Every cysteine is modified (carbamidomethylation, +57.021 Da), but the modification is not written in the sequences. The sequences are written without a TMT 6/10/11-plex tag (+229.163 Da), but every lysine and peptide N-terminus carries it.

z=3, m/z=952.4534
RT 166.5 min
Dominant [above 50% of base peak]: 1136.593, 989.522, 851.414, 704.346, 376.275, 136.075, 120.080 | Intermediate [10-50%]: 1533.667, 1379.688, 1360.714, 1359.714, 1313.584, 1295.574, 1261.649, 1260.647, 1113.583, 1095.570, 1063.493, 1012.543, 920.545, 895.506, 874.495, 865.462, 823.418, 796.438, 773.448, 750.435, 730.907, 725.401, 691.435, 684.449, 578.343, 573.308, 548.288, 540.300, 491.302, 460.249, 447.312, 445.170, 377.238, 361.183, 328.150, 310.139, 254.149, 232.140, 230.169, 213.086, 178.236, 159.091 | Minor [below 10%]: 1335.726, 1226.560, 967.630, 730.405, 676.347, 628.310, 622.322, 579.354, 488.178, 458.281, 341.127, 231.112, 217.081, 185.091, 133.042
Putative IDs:
1) DLDMFPDYSYGWFN[Deamidated]TSLIVEGR	99%
Error: +0.7 ppm
Intensity explained: 56%
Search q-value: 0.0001
Neutral mass: 2854.338 Da
Order not shown by the fragments: D1-L2, P6-D7, S16-I18, G21-R22
Annotated peaks: immonium F = 120.080; immonium Y = 136.075; immonium W = 159.091; internal PD-CO = 185.091; internal PD = 213.086; internal N[Deamidated]T = 217.081; tag ion = 230.169; y2 = 232.140; y3 = 361.183; b2 = 458.281; y4 = 460.249; b3 = 573.308; a4 = 676.347; b4 = 704.346; y7 = 773.448; a5 = 823.418; b5 = 851.414; y8 = 874.495; y9 = 989.522; b7 = 1063.493; y10 = 1136.593; b8 = 1226.560; b9-H2O = 1295.574; b9 = 1313.584; y12 = 1379.688; b11 = 1533.667

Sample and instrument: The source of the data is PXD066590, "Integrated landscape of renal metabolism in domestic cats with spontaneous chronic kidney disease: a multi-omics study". The biological source of the sample is Felis catus. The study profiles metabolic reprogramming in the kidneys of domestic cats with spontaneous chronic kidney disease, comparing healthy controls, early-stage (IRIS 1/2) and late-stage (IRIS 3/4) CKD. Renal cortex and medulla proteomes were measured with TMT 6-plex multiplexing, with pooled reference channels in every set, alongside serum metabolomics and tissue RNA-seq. Sample details: material: kidney cortex. Proteins were subjected to digestion with trypsin. Tandem mass spectra were obtained on Orbitrap Fusion Lumos.